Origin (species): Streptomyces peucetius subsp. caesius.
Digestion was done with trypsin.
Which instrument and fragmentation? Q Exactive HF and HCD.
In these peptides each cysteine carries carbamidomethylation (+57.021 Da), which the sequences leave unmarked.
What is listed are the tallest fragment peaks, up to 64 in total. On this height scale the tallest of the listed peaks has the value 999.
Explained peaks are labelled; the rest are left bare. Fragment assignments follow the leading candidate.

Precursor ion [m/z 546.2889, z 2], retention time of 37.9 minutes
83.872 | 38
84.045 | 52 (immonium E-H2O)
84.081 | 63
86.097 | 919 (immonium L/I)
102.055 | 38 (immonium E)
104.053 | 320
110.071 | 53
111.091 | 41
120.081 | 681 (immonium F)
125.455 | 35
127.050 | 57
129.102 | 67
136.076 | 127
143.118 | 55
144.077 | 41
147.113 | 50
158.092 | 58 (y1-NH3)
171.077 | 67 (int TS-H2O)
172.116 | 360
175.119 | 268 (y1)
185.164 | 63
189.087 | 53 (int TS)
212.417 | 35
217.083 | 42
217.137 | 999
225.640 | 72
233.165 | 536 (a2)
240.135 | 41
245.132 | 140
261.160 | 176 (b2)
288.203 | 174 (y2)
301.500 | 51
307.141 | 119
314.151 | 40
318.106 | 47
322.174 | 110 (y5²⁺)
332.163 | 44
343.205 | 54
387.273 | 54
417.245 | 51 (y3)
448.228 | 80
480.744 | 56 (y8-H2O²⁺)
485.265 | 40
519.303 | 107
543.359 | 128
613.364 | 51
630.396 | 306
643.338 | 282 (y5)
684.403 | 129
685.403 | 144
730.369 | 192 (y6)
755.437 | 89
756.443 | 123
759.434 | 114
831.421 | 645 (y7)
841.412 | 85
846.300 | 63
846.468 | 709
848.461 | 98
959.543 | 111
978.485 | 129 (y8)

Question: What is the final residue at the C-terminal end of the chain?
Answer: R (arginine).

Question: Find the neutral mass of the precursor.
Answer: M = (m/z − 1.00728) × 2 = 1090.563 Da.

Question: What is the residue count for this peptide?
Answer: The peptide has 9 residues.

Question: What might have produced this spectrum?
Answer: {"IFTSPEELR": "highly likely"}
Further peaks fit a co-eluting peptide: MLSESGVVLR (2+), giving b2 at 245.132; b3 at 332.163; y3 at 387.273; y5 at 543.359; y6 at 630.396; y7 at 759.434; y8 at 846.468